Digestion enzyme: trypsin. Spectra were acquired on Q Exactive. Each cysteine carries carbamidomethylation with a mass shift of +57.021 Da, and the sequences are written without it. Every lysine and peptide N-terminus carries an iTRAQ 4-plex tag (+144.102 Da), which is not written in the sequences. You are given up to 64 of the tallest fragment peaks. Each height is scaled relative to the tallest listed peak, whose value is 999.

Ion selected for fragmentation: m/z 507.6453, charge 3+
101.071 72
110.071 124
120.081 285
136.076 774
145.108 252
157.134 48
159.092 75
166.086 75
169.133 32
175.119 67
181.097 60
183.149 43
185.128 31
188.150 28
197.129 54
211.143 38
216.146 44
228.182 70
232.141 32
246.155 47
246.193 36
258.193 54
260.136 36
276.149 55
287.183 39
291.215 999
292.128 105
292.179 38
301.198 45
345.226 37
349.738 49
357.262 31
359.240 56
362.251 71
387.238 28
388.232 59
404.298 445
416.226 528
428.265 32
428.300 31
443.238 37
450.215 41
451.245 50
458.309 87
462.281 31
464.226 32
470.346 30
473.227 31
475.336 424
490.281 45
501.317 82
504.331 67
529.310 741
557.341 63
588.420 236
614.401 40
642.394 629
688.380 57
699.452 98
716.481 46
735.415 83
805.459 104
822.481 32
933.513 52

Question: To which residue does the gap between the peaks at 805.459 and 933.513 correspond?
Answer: The residue mass of glutamine (Q) is 128.059, which matches the gap of 128.054.

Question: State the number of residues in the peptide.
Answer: The peptide has 11 residues.

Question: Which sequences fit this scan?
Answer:
- AAEILYQLALK, near certain

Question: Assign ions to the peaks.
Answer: 101.071 (Q immonium), 136.076 (Y immonium), 145.108 (tag ion), 157.134 (LA-CO internal), 185.128 (LA internal), 188.150 (a(1)), 216.146 (b(1)), 287.183 (b(2)), 291.215 (y(1)), 292.128 (YQ internal), 388.232 (a(3)), 404.298 (y(2)), 416.226 (b(3)), 458.309 (y(3)-NH3), 475.336 (y(3)), 501.317 (a(4)), 529.310 (b(4)), 588.420 (y(4)), 614.401 (a(5)), 642.394 (b(5)), 699.452 (y(5)-NH3), 716.481 (y(5)), 805.459 (b(6)), 933.513 (b(7))

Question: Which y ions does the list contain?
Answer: y1, y2, y3, y4 and y5.

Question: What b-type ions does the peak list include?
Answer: b1, b2, b3, b4, b5, b6 and b7.

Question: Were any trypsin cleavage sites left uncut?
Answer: Zero missed sites.

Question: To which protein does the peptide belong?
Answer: Alpha-mannosidase 2 (Man2a1, P27046), residues 526 to 536.